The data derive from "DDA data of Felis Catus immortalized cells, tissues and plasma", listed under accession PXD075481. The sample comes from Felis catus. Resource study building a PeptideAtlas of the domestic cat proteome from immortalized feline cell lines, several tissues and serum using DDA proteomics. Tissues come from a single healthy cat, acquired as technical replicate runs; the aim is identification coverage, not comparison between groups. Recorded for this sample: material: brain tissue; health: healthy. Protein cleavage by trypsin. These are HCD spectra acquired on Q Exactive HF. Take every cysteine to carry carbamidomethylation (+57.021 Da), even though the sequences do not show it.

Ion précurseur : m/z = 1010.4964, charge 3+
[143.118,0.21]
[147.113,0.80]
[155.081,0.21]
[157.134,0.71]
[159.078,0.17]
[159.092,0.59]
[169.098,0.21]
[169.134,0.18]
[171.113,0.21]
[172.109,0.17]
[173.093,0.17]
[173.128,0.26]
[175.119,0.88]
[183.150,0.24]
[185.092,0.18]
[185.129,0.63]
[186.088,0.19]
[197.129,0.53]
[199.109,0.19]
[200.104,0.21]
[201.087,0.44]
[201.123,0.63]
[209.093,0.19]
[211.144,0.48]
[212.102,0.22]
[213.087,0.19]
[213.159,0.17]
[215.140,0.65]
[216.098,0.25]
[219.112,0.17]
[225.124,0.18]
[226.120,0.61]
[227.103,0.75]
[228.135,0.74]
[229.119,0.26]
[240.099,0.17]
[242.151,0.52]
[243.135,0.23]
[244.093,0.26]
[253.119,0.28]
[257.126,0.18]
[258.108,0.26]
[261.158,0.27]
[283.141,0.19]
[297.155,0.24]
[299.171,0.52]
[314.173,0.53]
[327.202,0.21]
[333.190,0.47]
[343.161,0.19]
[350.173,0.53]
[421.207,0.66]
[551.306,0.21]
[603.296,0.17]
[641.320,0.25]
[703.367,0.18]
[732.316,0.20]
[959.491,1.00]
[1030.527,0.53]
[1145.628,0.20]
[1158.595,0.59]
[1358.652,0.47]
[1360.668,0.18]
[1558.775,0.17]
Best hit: AIEAANAYGSILQAVQAAEGAAGQALQEASR
ID confidence: highly likely
Alternative assignments: none
Mass error: -17.8 ppm; Bonds covered: 10 of 30; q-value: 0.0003; Protein: Laminin subunit alpha 5 (LAMA5, A0ABI7WF80); Species: Felis catus; Order taken from the database: A1-I2, A4-A7, Y8-A17, A18-E19, G20-A21, G23-A25, L26-E28, A29-S30
Marked peaks: a2 at 157.134, y1 at 175.119, b2 at 185.129, internal GAA at 200.104, internal AEG-H2O at 240.099, internal AAN at 257.126, internal AEG at 258.108, internal QAV at 299.171, b3 at 314.173, y3 at 333.190, internal YGSI at 421.207, b7 at 641.320, y6 at 703.367, y9 at 959.491, y10 at 1030.527, y12 at 1158.595, y14 at 1358.652